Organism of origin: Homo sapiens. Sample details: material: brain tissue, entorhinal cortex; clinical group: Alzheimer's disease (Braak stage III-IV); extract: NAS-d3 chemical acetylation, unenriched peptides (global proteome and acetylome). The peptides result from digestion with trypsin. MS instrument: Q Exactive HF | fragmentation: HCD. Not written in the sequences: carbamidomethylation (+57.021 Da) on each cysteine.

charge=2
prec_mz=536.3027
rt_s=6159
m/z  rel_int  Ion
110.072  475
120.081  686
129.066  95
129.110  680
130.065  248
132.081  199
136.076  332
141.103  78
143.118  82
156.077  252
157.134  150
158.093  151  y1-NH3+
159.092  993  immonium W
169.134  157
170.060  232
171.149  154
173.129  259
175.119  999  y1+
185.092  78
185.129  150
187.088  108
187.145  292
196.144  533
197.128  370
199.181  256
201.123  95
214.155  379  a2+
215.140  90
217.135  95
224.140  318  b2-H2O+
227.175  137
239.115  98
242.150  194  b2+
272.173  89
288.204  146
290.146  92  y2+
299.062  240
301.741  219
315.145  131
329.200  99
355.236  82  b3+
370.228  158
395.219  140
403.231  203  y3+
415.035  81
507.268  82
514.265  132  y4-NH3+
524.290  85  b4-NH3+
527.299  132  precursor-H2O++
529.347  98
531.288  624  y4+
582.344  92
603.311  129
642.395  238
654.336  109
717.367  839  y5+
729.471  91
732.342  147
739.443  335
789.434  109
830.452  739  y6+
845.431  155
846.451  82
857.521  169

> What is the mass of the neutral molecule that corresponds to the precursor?
The calculation (m/z − 1.00728) × 2 returns 1070.591 Da.

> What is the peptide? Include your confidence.
QLLWQIDR
Conf.: very high, 99%

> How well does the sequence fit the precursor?
The m/z should be 536.3009 in theory, so the error is +3.3 ppm.

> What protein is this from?
Heat shock 70 kDa protein 4 (HSPA4, P34932), residues 584 to 591.